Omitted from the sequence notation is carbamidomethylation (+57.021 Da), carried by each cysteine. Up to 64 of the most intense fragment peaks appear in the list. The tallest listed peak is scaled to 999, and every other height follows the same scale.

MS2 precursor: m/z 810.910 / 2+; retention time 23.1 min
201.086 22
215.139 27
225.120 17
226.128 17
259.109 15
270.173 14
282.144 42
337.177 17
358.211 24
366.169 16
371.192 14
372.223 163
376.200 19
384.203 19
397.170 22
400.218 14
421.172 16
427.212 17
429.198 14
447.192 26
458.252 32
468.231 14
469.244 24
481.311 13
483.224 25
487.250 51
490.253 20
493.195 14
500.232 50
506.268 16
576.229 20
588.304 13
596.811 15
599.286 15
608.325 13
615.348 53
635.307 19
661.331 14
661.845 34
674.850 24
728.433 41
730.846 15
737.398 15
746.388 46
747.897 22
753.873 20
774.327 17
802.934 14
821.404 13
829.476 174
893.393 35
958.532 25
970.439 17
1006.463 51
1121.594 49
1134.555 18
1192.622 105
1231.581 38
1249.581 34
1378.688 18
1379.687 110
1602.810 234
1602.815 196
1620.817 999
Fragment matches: y3 +PQK 372.223; y4 +D 487.250; y5 +K 615.348; y6 +L 728.433; y7 +T 829.476; y8 +E 958.532; y9 +Y 1121.594; y10 +A 1192.622; y10^2+ 596.811; y11^2+ +E 661.331; y12 +G 1378.688; y13^2+ +I 746.388; b4 429.198; b5 +A 500.232; b8 +YET 893.393; b9 +L 1006.463; b10 +K 1134.555; b11 +D 1249.581; y4-H2O 469.244; y10-NH3^2+ 588.304; b2-H2O 225.120; b3-H2O 282.144; b7-H2O 774.327; b11-H2O 1231.581; a2 215.139; prec 1620.817; internal-IGEA 371.192; internal-GEAY 421.172; internal-EAYE 493.195
Peptide call: EIGEAYETLKDPQK
Chance of being right: 99%
Backbone bonds with an ion: 11 of 13
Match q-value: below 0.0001
Protein: Chaperone protein DnaJ (dnaJ, Q57AD6)
Organism: Brucella abortus
Precursor neutral mass: 1619.805 Da

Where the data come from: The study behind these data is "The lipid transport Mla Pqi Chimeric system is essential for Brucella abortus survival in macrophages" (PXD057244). The sample comes from Brucella abortus. Sample details: material: cell lysate; extract: Strep-tag affinity pull-down of MpcA (MagStrep XT beads). Proteins were cut into peptides with trypsin. Acquisition instrument: timsTOF Pro.